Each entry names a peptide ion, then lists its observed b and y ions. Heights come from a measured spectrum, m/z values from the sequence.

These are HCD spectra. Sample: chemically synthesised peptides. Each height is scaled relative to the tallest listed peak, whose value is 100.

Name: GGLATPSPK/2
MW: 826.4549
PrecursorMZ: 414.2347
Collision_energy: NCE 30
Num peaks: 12
115.050 7 b2
147.113 6 y1
228.134 45 b3
244.166 63 y2
265.153 2 y5 2+
299.171 7 b4
331.198 16 y3
400.219 3 b5
428.250 54 y4
529.298 66 y5
600.335 100 y6
713.419 8 y7

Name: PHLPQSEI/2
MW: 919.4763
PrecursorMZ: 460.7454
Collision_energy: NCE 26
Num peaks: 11
132.102 77 y1
235.119 86 b2
261.145 70 y2
287.161 11 b5 2+
330.677 9 b6 2+
348.203 39 b3
395.198 19 b7 2+
573.314 70 b5
660.346 40 b6
686.372 13 y6
789.389 100 b7

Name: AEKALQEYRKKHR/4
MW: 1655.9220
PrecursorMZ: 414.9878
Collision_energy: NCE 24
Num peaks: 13
175.119 14 y1
201.087 14 b2
296.516 14 y6 3+
400.219 7 b4
443.590 21 y10 3+
444.270 21 y6 2+
449.258 7 b11 3+
486.288 100 y11 3+
494.944 7 b12 3+
508.791 50 y7 2+
529.302 43 y12 3+
572.820 21 y8 2+
664.881 14 y10 2+

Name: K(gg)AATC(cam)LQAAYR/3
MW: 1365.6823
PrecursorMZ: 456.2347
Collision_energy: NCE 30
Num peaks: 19
175.119 16 y1
205.113 2 y3 2+
240.632 2 y4 2+
314.182 5 b2
323.652 4 b5 2+
338.182 13 y2
380.195 4 b6 2+
385.219 10 b3
409.219 39 y3
444.224 2 b7 2+
479.742 2 b8 2+
480.257 100 y4
486.267 13 b4
562.779 3 y10 2+
608.315 48 y5
646.298 66 b5
721.399 9 y6
759.382 20 b6
887.440 2 b7

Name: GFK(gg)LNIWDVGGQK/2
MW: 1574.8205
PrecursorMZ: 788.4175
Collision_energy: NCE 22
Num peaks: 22
147.113 5 y1
275.171 2 y2
332.193 7 y3
389.214 36 y4
447.235 81 b3
488.283 25 y5
560.319 55 b4
603.310 29 y6
674.362 19 b5
686.373 99 y11 2+
759.907 20 y12 2+
787.446 53 b6
789.389 91 y7
902.473 27 y8
973.525 17 b7
1016.516 98 y9
1088.552 17 b8
1129.600 100 y10
1187.621 21 b9
1244.642 5 b10
1371.738 4 y11
1429.722 6 b12